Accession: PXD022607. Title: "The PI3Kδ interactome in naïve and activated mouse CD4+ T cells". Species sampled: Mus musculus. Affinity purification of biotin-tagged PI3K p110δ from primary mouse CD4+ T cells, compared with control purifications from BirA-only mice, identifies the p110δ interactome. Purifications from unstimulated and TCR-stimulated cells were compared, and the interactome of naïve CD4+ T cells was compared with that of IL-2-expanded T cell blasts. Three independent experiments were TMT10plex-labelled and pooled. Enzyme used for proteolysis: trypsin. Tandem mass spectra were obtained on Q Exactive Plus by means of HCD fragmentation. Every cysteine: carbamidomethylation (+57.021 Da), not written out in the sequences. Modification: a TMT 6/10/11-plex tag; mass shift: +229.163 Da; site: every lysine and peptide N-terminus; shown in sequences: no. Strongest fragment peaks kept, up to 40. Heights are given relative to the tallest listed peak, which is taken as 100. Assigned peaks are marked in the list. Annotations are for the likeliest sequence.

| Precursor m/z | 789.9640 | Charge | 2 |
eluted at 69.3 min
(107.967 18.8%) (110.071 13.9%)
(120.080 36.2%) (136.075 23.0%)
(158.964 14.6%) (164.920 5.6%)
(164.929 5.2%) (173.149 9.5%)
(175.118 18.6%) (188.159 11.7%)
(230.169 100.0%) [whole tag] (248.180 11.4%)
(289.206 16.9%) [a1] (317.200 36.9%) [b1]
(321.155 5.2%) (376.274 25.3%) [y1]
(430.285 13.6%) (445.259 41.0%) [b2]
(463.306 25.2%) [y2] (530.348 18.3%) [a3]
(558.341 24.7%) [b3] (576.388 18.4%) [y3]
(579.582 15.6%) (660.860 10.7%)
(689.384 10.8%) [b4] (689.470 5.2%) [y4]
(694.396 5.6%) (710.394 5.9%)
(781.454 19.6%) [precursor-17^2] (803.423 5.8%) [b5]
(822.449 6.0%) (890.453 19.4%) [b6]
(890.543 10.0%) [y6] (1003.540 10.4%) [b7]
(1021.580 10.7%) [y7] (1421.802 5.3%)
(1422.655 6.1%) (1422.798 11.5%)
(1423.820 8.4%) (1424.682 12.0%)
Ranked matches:
1) SQIMNSLLSK (prob. 99%)
PTMs: only the fixed ones
Bond coverage: 9 of 9
Taxon: Mus musculus
Observed mass: 1577.913 Da